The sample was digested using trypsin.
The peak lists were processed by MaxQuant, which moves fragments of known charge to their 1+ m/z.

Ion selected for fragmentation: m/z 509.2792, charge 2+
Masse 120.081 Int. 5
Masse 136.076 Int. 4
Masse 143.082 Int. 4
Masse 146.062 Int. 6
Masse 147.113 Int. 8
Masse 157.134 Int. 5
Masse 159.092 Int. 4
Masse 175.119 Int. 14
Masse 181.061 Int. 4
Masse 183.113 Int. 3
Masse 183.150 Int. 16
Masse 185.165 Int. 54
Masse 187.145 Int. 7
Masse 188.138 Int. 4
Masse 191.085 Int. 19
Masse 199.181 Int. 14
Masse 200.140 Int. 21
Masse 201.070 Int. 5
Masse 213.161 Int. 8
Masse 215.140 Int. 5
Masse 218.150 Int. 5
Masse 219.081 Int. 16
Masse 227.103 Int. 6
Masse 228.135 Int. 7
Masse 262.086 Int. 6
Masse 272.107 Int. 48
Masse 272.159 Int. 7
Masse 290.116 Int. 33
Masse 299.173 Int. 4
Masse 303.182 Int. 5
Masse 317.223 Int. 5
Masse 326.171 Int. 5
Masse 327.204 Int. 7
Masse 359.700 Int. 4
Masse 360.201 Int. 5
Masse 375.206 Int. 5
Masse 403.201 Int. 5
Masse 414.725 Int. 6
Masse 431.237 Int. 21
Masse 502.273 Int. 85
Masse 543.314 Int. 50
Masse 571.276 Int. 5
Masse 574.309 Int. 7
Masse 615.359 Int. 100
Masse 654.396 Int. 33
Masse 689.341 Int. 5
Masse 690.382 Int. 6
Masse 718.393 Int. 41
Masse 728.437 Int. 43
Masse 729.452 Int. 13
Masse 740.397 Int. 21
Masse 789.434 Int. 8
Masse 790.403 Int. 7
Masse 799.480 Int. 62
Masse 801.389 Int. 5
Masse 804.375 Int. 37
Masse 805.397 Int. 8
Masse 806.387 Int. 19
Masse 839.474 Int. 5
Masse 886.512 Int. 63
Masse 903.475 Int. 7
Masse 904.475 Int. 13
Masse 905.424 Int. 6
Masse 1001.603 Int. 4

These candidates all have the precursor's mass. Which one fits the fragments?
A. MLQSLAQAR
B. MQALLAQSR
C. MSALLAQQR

Choose C, MSALLAQQR.

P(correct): 99%
Peak assignments: 175.119: y1 | 191.085: a2 | 201.070: b2-H2O | 219.081: b2 | 272.107: b3-H2O | 272.159: SAL internal | 290.116: b3 | 303.182: y2 | 375.206: a4 | 403.201: b4 | 431.237: y3 | 502.273: y4 | 615.359: y5 | 728.437: y6 | 799.480: y7 | 886.512: y8